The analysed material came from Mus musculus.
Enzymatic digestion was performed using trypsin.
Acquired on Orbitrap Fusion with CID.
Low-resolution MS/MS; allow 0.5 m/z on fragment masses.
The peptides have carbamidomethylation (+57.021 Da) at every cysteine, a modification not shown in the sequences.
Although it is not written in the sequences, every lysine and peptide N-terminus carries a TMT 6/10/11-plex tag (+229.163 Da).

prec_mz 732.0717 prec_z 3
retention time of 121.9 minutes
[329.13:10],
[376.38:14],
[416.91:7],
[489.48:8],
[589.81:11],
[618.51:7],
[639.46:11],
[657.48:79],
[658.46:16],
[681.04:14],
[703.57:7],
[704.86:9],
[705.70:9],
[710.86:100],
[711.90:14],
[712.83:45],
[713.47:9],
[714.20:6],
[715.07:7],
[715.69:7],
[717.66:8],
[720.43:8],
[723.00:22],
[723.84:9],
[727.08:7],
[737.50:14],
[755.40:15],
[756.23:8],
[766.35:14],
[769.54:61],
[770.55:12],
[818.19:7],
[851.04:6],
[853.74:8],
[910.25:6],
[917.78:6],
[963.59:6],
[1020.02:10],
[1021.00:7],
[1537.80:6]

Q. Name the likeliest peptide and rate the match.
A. RFGLEGCEVM[Oxidation]IPALK (confidence 99%)

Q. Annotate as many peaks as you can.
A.
329.13 y4++
376.38 y1
416.91 b5++
489.48 y2
589.81 b8++
639.46 b9++ or y4-H2O
657.48 y4
658.46 y4 M+1
703.57 b4
712.83 b10++
737.50 y11-H2O++
769.54 b11++
818.19 b12++
853.74 b13++
910.25 b14++
917.78 y6
1537.80 b11